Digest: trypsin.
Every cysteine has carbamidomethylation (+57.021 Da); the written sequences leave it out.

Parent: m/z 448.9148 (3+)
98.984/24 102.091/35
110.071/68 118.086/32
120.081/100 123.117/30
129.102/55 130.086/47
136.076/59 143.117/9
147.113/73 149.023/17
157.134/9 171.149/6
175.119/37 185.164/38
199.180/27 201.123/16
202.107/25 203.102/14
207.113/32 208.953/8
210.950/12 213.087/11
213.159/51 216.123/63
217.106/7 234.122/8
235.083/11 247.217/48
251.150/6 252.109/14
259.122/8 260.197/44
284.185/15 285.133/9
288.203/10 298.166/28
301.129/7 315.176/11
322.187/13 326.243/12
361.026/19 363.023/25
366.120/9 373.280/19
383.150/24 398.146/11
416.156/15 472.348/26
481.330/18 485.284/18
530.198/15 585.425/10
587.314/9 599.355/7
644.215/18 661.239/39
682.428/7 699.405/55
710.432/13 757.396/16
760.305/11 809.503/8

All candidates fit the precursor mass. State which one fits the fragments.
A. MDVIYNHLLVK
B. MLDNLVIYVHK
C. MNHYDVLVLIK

Answer: C (MNHYDVLVLIK). The b and y ion matches total 2 for A, 1 for B and 7 for C.

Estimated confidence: 99%
Peaks accounted for: 147.113 [y1] | 260.197 [y2] | 373.280 [y3] | 472.348 [y4] | 383.150 [b3] | 661.239 [b5] | 760.305 [b6] | 129.102 [y1-18] | 130.086 [y1-17] | 366.120 [b3-17] | 644.215 [b5-17] | 326.243 [LVL internal] | 416.156 [HYD internal] | 530.198 [NHYD internal] | 110.071 [immonium H] | 136.076 [immonium Y]